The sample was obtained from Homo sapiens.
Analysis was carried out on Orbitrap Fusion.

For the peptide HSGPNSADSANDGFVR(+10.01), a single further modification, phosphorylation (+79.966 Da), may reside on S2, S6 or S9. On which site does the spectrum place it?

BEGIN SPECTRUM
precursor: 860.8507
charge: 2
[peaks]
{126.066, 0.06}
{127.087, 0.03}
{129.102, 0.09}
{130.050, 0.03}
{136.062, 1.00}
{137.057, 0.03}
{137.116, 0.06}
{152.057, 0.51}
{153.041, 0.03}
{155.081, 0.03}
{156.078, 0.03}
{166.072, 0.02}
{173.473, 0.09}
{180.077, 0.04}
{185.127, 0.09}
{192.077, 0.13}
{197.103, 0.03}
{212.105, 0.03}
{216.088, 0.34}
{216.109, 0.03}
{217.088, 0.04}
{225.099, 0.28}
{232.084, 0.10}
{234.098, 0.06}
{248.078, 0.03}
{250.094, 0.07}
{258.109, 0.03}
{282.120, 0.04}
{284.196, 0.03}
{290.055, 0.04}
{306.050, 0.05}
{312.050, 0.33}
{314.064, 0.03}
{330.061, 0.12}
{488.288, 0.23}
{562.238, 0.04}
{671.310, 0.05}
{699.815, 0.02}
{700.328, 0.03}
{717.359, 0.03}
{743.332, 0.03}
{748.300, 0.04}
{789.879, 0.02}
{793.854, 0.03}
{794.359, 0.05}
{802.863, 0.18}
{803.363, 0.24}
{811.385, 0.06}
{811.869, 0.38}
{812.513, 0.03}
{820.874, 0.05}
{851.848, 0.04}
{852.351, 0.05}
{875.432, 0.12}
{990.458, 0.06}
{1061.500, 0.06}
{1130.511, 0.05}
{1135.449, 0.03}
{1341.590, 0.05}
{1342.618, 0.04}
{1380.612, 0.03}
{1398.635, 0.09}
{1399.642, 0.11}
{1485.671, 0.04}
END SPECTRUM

With the modification at S6, the peptide reads HSGPNS(+79.97)ADSANDGFVR(+10.01). Localization to S6 is in line with y8 at 875.432, y9 at 990.458 and y10 at 1061.500; localization to S9 is not. S6 fits b2 at 225.099 and b3 at 282.120; the alternative, S2, fails to.

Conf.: firm, 99%
Assigned peaks: {"y1": 185.13, "a2": 197.10, "b2": 225.10, "b3": 282.12, "y2": 284.20, "y4": 488.29, "b6-98": 562.24, "y13-98(2+)": 671.31, "y14-98(2+)": 699.82, "y6-17": 700.33, "y6": 717.36, "y15-98(2+)": 743.33, "b8-98": 748.30, "precursor-98(2+)": 811.87, "precursor-18(2+)": 851.85, "precursor-17(2+)": 852.35, "y8": 875.43, "y9": 990.46, "y10": 1061.50, "y11-98": 1130.51, "b12-98": 1135.45, "y13-98": 1341.59, "y14-98": 1398.64, "y14-98 isotope": 1399.64, "y15-98": 1485.67}